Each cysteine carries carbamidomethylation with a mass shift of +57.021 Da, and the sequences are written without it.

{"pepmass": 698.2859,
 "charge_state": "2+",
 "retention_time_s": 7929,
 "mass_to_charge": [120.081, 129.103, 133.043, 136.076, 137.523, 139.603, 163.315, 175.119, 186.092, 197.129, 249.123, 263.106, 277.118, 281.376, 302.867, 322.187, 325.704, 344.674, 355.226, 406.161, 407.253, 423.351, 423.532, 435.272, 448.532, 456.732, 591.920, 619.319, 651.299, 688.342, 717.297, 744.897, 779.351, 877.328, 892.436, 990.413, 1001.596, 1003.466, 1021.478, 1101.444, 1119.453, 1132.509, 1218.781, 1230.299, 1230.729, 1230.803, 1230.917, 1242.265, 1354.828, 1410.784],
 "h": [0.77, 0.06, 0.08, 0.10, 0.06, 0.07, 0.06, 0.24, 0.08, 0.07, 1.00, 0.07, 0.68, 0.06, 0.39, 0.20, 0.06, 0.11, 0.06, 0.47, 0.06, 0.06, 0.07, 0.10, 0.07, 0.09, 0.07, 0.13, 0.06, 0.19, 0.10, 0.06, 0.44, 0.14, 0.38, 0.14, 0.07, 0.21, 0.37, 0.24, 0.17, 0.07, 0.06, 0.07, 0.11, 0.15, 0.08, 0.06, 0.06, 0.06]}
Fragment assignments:
175.119	y1+
322.187	y2+
435.272	y3+
717.297	y5+
877.328	y6+
990.413	y7+
1119.453	y8+
277.118	b2+
406.161	b3+
619.319	y5-H3PO4+
779.351	y6-H3PO4+
892.436	y7-H3PO4+
1021.478	y8-H3PO4+
1101.444	y8-H2O+
249.123	a2+
120.081	imm(F)
133.043	imm(C(cam))
ID: FEELCS(+79.97)DLFR
Probability correct: 0.99
Modified residues: phosphorylation on S6
Monoisotopic mass: 1394.5578 Da
Matched intensity: 65%
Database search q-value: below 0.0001
Neutral mass: 1394.557 Da
Order not shown by the fragments: F1-E2, S6-D7

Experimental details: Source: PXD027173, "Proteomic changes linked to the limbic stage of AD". The sample was sourced from Homo sapiens. Recorded for this sample: material: brain tissue, entorhinal cortex; clinical group: Alzheimer's disease (Braak stage III-IV); extract: Fe(III)-IMAC phosphopeptide enrichment. Enzymatic digestion was performed using trypsin. The instrument in this experiment was Q Exactive HF; ions were fragmented by HCD.